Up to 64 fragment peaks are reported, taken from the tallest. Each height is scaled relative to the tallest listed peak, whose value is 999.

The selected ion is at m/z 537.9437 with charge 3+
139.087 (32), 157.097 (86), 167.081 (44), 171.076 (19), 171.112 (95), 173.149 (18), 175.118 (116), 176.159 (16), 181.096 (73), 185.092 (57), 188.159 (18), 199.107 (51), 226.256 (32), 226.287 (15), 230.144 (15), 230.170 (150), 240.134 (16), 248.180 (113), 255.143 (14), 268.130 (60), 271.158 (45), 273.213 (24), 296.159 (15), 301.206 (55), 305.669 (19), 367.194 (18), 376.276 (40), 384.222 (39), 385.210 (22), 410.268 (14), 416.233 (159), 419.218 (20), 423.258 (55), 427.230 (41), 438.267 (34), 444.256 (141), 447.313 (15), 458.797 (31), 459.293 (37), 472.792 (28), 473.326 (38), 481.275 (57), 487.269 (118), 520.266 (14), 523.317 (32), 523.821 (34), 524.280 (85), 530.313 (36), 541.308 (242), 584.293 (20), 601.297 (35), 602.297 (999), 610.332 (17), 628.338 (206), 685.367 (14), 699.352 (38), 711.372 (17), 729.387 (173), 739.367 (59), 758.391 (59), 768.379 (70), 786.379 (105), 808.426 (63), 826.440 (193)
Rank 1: [TMT6plex]-ADADPSPTSPPTAR, very strong
Modifications: a TMT 6/10/11-plex tag on the N-terminus; Chemical formula: C65[13C]4H111N18[15N]O25; Precursor error: -0.6 ppm; Intensity explained: 76%; Backbone bonds with an ion: 11 of 13; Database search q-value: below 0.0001; From protein: Uridine-cytidine kinase-like 1 (UCKL1, Q9NWZ5); Location: 8-21; Protein's organism: Homo sapiens; Observed mass: 1610.809 Da
Assigned peaks: 157.097 (internal PS-CO), 167.081 (internal PS-H2O), 171.112 (internal PT-CO), 175.118 (y1), 181.096 (internal PT-H2O), 185.092 (internal PS), 199.107 (internal PT), 230.170 (intact tag), 271.158 (y5 2+), 273.213 (a1), 296.159 (internal PPT), 301.206 (b1), 305.669 (y6-H2O 2+), 367.194 (internal PPTA), 416.233 (b2), 427.230 (y4-NH3), 444.256 (y4), 487.269 (b3), 524.280 (y5-NH3), 541.308 (y5), 602.297 (b4), 610.332 (y6-H2O), 628.338 (y6), 699.352 (b5), 711.372 (y7-H2O), 729.387 (y7), 758.391 (a6), 786.379 (b6), 808.426 (y8-H2O), 826.440 (y8)

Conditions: Derived from Homo sapiens. Sample details: strain: SaOS-2; material: osteosarcoma cells; tmt mix: MST4 overexpression and empty vector control, three replicates each. Cleavage enzyme: trypsin. Instrument used: Orbitrap Fusion. Fragmentation used: HCD.